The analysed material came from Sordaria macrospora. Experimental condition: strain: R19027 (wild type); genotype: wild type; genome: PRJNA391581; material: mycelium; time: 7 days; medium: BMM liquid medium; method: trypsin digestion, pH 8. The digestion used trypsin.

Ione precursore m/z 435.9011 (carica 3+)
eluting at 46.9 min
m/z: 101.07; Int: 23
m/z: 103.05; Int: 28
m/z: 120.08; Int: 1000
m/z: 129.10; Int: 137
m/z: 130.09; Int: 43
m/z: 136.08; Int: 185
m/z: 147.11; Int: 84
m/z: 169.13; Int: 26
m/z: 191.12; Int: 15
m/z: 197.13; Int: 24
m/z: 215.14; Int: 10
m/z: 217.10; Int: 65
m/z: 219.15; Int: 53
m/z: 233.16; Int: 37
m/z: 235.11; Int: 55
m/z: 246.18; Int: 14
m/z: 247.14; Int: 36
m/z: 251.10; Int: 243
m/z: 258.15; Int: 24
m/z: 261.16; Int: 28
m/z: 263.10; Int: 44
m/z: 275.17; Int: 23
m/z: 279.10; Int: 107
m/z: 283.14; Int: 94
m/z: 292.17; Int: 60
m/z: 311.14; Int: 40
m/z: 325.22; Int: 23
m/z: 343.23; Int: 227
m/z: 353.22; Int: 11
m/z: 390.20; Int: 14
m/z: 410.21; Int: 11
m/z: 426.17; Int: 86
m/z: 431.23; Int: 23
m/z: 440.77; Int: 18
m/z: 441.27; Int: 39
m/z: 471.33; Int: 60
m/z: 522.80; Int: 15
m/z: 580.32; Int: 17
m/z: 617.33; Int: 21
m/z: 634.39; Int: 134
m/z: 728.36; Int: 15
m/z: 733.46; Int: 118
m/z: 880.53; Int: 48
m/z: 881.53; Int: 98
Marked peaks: {"y1": 147.11, "y2": 246.18, "y3": 343.23, "y4": 471.33, "y5": 634.39, "y6": 733.46, "y7": 880.53, "y7(2+)": 440.77, "b2": 263.10, "b3": 426.17, "y1-H2O": 129.10, "y1-NH3": 130.09, "y3-H2O": 325.22, "a2": 235.11, "int. PV-CO": 169.13, "int. PV": 197.13, "int. FV-CO": 219.15, "int. FV": 247.14, "int. DY-CO": 251.10, "int. DY": 279.10, "int. YF-CO": 283.14, "int. YK": 292.17, "int. YF": 311.14, "int. YFV": 410.21, "imm(F)": 120.08, "imm(Y)": 136.08}
First choice: FDYFVYKPVK 99%
Theoretical neutral mass: 1304.6805 Da; Intensity explained: 85%; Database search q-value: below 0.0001; Protein: Beta-xylosidase C-terminal Concanavalin A-like domain-containing protein (SMACR_07274, A0A8S8ZNQ9); Protein positions: 523-532; Protein's organism: Sordaria macrospora; Precursor neutral mass: 1304.681 Da; Stretches of unproven order: F1-D2